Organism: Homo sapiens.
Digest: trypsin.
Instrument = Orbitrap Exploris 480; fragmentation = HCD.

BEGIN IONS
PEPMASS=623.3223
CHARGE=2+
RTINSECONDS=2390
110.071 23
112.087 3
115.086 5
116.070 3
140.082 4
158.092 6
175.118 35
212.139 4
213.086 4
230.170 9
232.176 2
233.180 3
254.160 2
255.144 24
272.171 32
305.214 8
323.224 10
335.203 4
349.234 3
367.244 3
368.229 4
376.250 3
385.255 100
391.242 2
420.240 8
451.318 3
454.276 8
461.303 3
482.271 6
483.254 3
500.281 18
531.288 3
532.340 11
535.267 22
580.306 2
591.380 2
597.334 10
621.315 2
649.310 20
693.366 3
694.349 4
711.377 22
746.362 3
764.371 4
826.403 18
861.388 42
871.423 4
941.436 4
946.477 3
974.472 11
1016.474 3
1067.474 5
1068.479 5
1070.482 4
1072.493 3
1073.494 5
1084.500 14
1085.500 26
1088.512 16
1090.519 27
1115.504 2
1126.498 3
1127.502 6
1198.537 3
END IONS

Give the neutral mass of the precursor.
Taking the proton mass 1.00728 off the m/z and then multiplying by 2 gives 1244.630 Da.

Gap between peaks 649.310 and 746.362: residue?
Observed difference: 97.052. Matching residue: proline (P). Residue mass: 97.053.

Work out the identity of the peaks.
y3 = 385.255 | b5 = 861.388 | y1 = 175.118 | y2 = 272.171 | y2-NH3 = 255.144 | b2 = 535.267 | y6 = 711.377 | b3 = 649.310 | y4 = 500.281 | y7 = 826.403 | b6 = 974.472 | y5 = 597.334 | whole tag = 305.214 | b1 = 420.240 | y4-H2O = 482.271 | y1-NH3 = 158.092 | y3-NH3 = 368.229 | y6-NH3 = 694.349 | internal PN[Deamidated] = 213.086 | b4 = 746.362 | y4-NH3 = 483.254 | immonium R-NH3 = 112.087 | y3-H2O = 367.244 | a6 = 946.477 | a3 = 621.315 | y5-NH3 = 580.306 | y2-H2O = 254.160

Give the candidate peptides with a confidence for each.
[TMTpro]-DDNPN[Deamidated]LPR
Conf.: 0.99

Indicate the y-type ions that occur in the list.
y1, y2, y3, y4, y5, y6 and y7.

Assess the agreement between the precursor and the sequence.
The deviation from the calculated m/z of 623.3234 is -1.7 ppm.